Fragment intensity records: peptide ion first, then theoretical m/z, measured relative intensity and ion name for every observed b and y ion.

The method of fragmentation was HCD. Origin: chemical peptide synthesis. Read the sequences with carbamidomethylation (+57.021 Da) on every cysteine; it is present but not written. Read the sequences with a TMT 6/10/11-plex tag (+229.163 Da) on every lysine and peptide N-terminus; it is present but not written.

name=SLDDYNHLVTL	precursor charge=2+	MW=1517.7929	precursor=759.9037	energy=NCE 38
937.446; 100 [b6] / 537.756; 62 [b7^2] / 660.340; 34 [b4] / 823.404; 19 [b5] /
545.313; 12 [b3] / 594.298; 9 [b8^2] / 233.150; 4 [y2] / 1074.505; 4 [b7] /
317.202; 3 [b1] / 430.286; 3 [b2] / 643.833; 3 [b9^2]

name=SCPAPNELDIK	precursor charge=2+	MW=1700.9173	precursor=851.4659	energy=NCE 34
489.360; 100 [y2] / 477.233; 63 [b2] / 645.323; 49 [b4] / 376.276; 45 [y1] /
1057.609; 36 [y7] / 1213.572; 36 [b9] / 317.202; 29 [b1] / 1225.699; 24 [y9] /
604.387; 19 [y3] / 717.471; 13 [y4] / 985.461; 9 [b7] / 574.286; 7 [b3] /
529.308; 6 [y7^2] / 846.513; 6 [y5] / 856.418; 6 [b6] / 1098.545; 6 [b8] /
1326.656; 6 [b10] / 693.368; 5 [y10^2] / 1128.646; 5 [y8] / 1385.730; 5 [y10] /
613.353; 3 [y9^2] / 960.556; 3 [y6]

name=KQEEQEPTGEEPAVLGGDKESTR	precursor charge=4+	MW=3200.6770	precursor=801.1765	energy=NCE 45
615.840; 100 [b6^2] / 487.290; 87 [b4^2] / 551.319; 85 [b5^2] / 422.768; 63 [b3^2] /
849.499; 61 [y5] / 1078.569; 46 [y8] / 175.119; 42 [y1] / 1191.653; 42 [y9] /
363.199; 40 [y3] / 973.572; 38 [b4] / 587.428; 35 [b1] / 1458.811; 34 [y12] /
425.253; 32 [y5^2] / 1230.673; 32 [b6] / 1101.630; 28 [b5] / 729.909; 27 [y12^2] /
664.367; 25 [b7^2] / 844.529; 25 [b3] / 807.922; 23 [b10^2] / 743.401; 22 [b9^2] /
358.247; 19 [b2^2] / 872.444; 15 [b11^2] / 294.218; 14 [b1^2] / 714.890; 14 [b8^2] /
1290.721; 14 [y10] / 276.167; 13 [y2] / 596.330; 13 [y9^2] / 492.241; 11 [y4] /
1361.759; 11 [y11] / 539.788; 10 [y8^2] / 1021.548; 8 [y7] / 645.864; 7 [y10^2] /
794.431; 7 [y13^2] / 681.383; 6 [y11^2] / 964.526; 6 [y6] / 887.463; 5 [y15^2] /
1587.854; 5 [y13] / 858.952; 4 [y14^2] / 937.987; 3 [y16^2] / 986.513; 3 [y17^2] /
482.767; 2 [y6^2]

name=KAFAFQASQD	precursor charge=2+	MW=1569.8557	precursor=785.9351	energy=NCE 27
611.871; 100 [b7^2] / 576.352; 91 [b6^2] / 655.387; 68 [b8^2] / 719.416; 56 [b9^2] /
512.323; 23 [b5^2] / 262.103; 17 [y2] / 1151.698; 17 [b6] / 1023.639; 15 [b5] /
876.571; 14 [b4] / 349.135; 13 [y3] / 1222.735; 12 [b7] / 587.428; 10 [b1] /
805.534; 10 [b3] / 658.465; 7 [b2] / 1309.767; 7 [b8] / 420.173; 6 [y4] /
548.231; 5 [y5] / 695.299; 2 [y6]

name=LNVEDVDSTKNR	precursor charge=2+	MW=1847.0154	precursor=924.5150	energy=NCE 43
834.500; 100 [y5] / 457.297; 96 [b2] / 343.254; 93 [b1] / 800.435; 52 [b5] /
175.119; 42 [y1] / 1048.595; 30 [y7] / 556.366; 22 [b3] / 685.408; 19 [b4] /
1014.531; 19 [b7] / 289.162; 12 [y2] / 646.420; 11 [y3] / 1292.664; 9 [y9] /
1163.622; 8 [y8] / 949.526; 7 [y6] / 1505.776; 7 [y11] / 899.504; 6 [b6] /
747.467; 5 [y4] / 837.459; 5 [b11^2] / 1673.911; 5 [b11] / 524.801; 4 [y7^2]

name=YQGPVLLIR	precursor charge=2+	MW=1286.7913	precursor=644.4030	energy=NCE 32
175.119; 100 [y1] / 887.519; 100 [b6] / 1000.603; 75 [b7] / 774.435; 68 [b5] /
895.572; 60 [y8] / 393.234; 54 [b1] / 767.514; 49 [y7] / 1113.687; 49 [b8] /
521.292; 38 [b2] / 578.314; 25 [b3] / 710.492; 18 [y6] / 384.261; 12 [y7^2] /
288.203; 10 [y2] / 401.287; 8 [y3] / 514.371; 7 [y4]

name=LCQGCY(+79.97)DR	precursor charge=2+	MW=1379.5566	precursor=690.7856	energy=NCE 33
175.119; 100 [y1] / 343.254; 56 [b1] / 1206.452; 40 [b7] / 631.344; 30 [b3] /
750.228; 27 [y5] / 503.285; 26 [b2] / 688.365; 22 [b4] / 848.396; 20 [b5] /
1038.317; 16 [y7] / 693.206; 6 [y4] / 1091.425; 6 [b6] / 290.146; 4 [y2] /
533.176; 4 [y3] / 519.662; 3 [y7^2]

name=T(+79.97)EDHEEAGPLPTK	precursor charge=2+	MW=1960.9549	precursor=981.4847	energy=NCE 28
574.376; 100 [y3] / 841.534; 43 [y6] / 655.254; 42 [b3] / 1307.716; 37 [y10] /
912.572; 32 [y7] / 376.276; 29 [y1] / 784.513; 21 [y5] / 411.184; 17 [b1] /
1041.614; 14 [y8] / 1388.593; 13 [b10] / 921.355; 11 [b5] / 1050.398; 10 [b6] /
1170.657; 10 [y9] / 1121.435; 9 [b7] / 540.227; 7 [b2] / 1178.456; 7 [b8] /
1422.743; 7 [y11] / 1551.785; 7 [y12] / 792.313; 5 [b4] / 654.361; 3 [y10^2] /
687.460; 3 [y4]

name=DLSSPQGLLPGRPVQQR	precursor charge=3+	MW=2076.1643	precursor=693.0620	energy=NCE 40
632.345; 100 [b4] / 914.478; 70 [b7] / 627.357; 49 [y5] / 175.119; 44 [y1] /
866.995; 41 [y16^2] / 345.197; 39 [b1] / 545.313; 30 [b3] / 1027.562; 26 [b8] /
723.420; 22 [y13^2] / 810.452; 18 [y15^2] / 458.281; 17 [b2] / 469.270; 17 [y8^2] /
857.457; 17 [b6] / 937.533; 16 [y8] / 766.936; 11 [y14^2] / 952.034; 9 [b16^2] /
1140.646; 9 [b9] / 303.178; 6 [y2] / 431.236; 5 [y3] / 525.812; 5 [y9^2] /
610.865; 5 [y11^2] / 725.914; 5 [b12^2] / 888.004; 5 [b15^2] / 530.305; 4 [y4] /
1050.617; 4 [y9] / 582.354; 2 [y10^2] / 729.398; 2 [b5] / 840.480; 2 [y7] /
1220.722; 2 [y11] / 1445.833; 2 [y13] / 314.182; 1 [y5^2] / 392.233; 1 [y6^2]

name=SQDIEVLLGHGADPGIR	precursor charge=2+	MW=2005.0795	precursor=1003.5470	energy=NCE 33
442.277; 100 [y4] / 560.288; 19 [b3] / 802.414; 17 [b5] / 901.483; 15 [b6] /
1014.567; 12 [b7] / 1564.817; 9 [b13] / 175.119; 8 [y1] / 1127.651; 6 [b8] /
673.372; 5 [b4] / 879.443; 4 [y9] / 1184.672; 4 [b9] / 317.202; 3 [b1] /
445.261; 3 [b2] / 440.225; 2 [y9^2] / 782.912; 2 [b13^2] / 992.527; 2 [y10] /
1105.611; 2 [y11] / 1204.680; 2 [y12] / 1333.722; 2 [y13] / 1446.806; 2 [y14] /
685.363; 1 [y7] / 822.422; 1 [y8]

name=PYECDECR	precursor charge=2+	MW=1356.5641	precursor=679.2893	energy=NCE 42
335.150; 100 [y2] / 464.192; 81 [y3] / 894.386; 72 [b5] / 175.119; 66 [y1] /
619.329; 39 [b3] / 490.286; 35 [b2] / 739.250; 23 [y5] / 1023.429; 15 [b6] /
779.360; 11 [b4] / 1031.356; 11 [y7] / 868.292; 9 [y6] / 579.219; 7 [y4]

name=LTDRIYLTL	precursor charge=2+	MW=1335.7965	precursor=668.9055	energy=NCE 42
559.329; 100 [b3] / 358.219; 98 [b4^2] / 233.150; 68 [y2] / 343.254; 65 [b1] /
778.482; 50 [y6] / 496.292; 44 [b6^2] / 444.302; 32 [b2] / 132.102; 26 [y1] /
994.557; 24 [y8] / 552.834; 21 [b7^2] / 414.761; 18 [b5^2] / 603.358; 16 [b8^2] /
893.509; 10 [y7] / 991.577; 6 [b6] / 497.782; 5 [y8^2] / 346.234; 3 [y3] /
715.430; 3 [b4] / 1104.661; 3 [b7]